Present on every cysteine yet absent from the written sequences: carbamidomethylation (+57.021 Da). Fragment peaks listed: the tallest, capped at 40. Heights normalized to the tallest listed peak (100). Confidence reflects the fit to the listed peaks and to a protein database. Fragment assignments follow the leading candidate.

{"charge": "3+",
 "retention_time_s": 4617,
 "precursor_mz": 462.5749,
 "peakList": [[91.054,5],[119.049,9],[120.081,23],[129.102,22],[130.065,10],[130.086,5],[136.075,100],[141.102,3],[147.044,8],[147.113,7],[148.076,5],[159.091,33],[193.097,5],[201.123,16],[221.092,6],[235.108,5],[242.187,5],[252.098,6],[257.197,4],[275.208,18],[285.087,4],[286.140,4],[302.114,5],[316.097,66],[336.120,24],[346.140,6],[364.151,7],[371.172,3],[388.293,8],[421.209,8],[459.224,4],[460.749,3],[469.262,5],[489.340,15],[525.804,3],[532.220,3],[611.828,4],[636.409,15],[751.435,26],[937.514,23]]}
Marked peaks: 147.113 y1 +K; 275.208 y2 +K; 388.293 y3 +I; 489.340 y4 +T; 636.409 y5 +F; 751.435 y6 +D; 937.514 y7 +W; 469.262 y7²⁺; 525.804 y8²⁺ +I; 611.828 y10²⁺ +GD; 221.092 b2 +YG; 336.120 b3 +D; 129.102 y1-H2O; 130.086 y1-NH3; 257.197 y2-H2O; 460.749 y7-NH3²⁺; 193.097 a2; 242.187 int. IK; 286.140 int. GDI; 302.114 int. WD; 346.140 int. DFT-H2O; 364.151 int. DFT; 120.081 immonium F; 136.075 immonium Y; 159.091 immonium W
Match: YGDIWDFTIKK (99%)
Modified residues: none
Theoretical neutral mass: 1384.7027 Da
Precursor error: +0.1 ppm
Explained intensity: 71%
Bonds covered: 10 of 10
Source protein: Photosynthetic NDH subunit of subcomplex B 5 (KIW84_063254, A0A9D4WB20)
Neutral mass: 1384.703 Da
Order taken from the database: none

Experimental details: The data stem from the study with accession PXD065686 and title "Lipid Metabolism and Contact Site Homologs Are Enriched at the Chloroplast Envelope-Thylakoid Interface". The sample material stems from Lathyrus oleraceus. Sample conditions: material: chloroplast membrane fraction; extract: sucrose gradient membrane fraction, in-gel tryptic digest. The proteins underwent trypsin digestion. The mass spectrometer used for acquisition was Orbitrap Eclipse.